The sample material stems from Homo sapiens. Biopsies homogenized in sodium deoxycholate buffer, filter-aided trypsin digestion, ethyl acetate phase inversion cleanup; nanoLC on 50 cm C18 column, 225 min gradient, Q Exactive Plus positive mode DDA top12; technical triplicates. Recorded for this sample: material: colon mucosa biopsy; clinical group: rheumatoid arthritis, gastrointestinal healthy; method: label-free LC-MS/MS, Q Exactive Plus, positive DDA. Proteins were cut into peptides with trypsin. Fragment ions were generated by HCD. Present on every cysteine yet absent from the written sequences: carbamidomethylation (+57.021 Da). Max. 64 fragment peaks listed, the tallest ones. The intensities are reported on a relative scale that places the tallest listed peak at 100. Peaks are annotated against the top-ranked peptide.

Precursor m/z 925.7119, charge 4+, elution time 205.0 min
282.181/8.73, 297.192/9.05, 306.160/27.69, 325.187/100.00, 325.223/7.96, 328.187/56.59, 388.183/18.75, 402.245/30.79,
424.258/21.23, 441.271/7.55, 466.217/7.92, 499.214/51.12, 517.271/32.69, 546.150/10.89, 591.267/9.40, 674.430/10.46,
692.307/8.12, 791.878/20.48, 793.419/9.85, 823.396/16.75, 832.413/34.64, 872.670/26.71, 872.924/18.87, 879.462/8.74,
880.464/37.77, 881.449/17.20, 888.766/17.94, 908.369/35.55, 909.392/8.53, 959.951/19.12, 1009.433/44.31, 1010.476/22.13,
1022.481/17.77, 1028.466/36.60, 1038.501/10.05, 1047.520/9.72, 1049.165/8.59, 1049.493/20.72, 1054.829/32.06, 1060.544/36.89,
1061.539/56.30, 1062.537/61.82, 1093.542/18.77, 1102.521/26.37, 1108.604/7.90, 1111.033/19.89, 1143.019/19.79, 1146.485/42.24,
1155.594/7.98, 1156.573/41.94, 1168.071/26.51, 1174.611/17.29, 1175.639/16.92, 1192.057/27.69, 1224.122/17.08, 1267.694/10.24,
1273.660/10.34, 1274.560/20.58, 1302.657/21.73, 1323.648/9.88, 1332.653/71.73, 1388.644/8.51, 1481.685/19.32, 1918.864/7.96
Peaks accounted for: 306.160: y2, 692.307: y5, 908.369: y7, 1009.433: y8, 1146.485: y9, 1274.560: y10, 1918.864: y16, 959.951: y16++, 1028.466: y17++, 1192.057: y20++, 1332.653: y23++, 888.766: y23+++, 1022.481: y27+++, 1054.829: y28+++, 424.258: b4, 1323.648: y23-H2O++, 282.181: internal PAL, 325.187: internal IPN, 328.187: internal VEV, 441.271: internal LVEV, 499.214: internal PSEGQ
Match: VIPNLPSEGQPALVEVHSMEALLQHTSEQEEMR at M+1 (90%)
Cleavages seen: 13 of 32
Protein's organism: Homo sapiens
Neutral mass: 3698.818 Da (M+1 peak)
Order not fixed by the main ion series: V1-N4, S7-Q10, P11-L13, V14-V16, S18-L23, S27-E28, Q29-E31, M32-R33